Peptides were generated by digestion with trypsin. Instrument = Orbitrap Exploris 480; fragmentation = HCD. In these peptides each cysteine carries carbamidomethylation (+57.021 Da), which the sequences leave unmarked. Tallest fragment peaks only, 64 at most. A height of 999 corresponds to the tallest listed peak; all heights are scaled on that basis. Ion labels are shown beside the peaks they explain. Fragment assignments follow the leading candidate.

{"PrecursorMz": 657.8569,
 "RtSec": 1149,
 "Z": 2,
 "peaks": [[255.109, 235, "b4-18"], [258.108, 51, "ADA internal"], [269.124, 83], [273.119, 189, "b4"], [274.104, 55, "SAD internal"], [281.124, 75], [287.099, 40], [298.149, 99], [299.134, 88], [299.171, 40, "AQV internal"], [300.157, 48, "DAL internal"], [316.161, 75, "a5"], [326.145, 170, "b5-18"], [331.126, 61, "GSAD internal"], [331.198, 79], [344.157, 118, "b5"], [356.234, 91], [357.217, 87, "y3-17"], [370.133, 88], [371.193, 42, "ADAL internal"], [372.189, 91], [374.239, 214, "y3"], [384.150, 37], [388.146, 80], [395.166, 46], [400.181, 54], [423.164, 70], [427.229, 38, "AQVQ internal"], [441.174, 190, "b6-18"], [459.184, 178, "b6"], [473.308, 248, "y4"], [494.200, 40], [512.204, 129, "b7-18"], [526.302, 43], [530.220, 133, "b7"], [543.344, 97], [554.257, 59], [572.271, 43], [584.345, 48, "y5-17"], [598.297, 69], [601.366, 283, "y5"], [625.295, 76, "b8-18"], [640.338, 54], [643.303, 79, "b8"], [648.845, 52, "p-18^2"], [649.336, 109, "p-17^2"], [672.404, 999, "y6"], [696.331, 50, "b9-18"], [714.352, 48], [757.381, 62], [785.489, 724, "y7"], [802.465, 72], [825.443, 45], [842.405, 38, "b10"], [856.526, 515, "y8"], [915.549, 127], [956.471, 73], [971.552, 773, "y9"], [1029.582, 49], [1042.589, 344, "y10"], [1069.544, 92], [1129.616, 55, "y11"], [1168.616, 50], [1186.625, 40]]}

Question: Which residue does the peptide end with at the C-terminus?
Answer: Residue: lysine (K).

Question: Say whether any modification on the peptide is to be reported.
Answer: The answer is no.

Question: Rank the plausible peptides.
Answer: AGGSADALAQVQVK (0.99)

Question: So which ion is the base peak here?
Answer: The signal at m/z 672.404 corresponds to y6, namely the last 6 residues (AQVQVK), charge 1+.

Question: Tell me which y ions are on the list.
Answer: y3, y4, y5, y6, y7, y8, y9, y10 and y11.

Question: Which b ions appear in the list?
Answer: b4, b5, b6, b7, b8 and b10.

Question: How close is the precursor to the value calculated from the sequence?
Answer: The computed m/z is 657.8542; the error is therefore +4.0 ppm.